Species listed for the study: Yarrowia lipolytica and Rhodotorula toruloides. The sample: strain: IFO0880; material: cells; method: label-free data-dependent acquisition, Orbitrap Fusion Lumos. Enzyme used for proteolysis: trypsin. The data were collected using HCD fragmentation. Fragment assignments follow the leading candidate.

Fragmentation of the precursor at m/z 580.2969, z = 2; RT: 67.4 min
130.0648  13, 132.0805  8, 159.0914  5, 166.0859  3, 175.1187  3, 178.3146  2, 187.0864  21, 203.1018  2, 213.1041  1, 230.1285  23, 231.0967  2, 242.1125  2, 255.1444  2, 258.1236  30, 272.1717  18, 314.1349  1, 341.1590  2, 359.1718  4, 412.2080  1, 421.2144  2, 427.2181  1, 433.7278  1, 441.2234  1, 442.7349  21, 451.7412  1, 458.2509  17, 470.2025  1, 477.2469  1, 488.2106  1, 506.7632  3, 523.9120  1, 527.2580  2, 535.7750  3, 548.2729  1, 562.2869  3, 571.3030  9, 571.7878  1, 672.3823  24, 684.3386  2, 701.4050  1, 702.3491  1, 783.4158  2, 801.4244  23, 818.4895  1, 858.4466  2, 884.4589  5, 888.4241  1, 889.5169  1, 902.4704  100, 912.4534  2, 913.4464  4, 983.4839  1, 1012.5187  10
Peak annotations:
mz,ion
159.0914,imm(W)
175.1187,y1
203.1018,int. TE-CO
230.1285,a2
231.0967,int. TE
255.1444,y2-NH3
258.1236,b2
272.1717,y2
341.1590,b3-H2O
359.1718,b3
441.2234,y3-NH3
442.7349,y7-H2O²⁺
451.7412,y7²⁺
458.2509,y3
470.2025,b4-H2O
488.2106,b4
535.7750,y8-H2O²⁺
571.7878,precursor-NH3²⁺
672.3823,y5
684.3386,b6-H2O
702.3491,b6
783.4158,y6-H2O
801.4244,y6
884.4589,y7-H2O
888.4241,b7
902.4704,y7
First choice: AWTETLWPR, 99%
PTMs: none
Formula: C55H78N14O14
Theoretical neutral mass: 1158.5822 Da
Bond coverage: 6 of 8
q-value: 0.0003
Observed mass: 1158.579 Da
Order taken from the database: A1-W2, T5-L6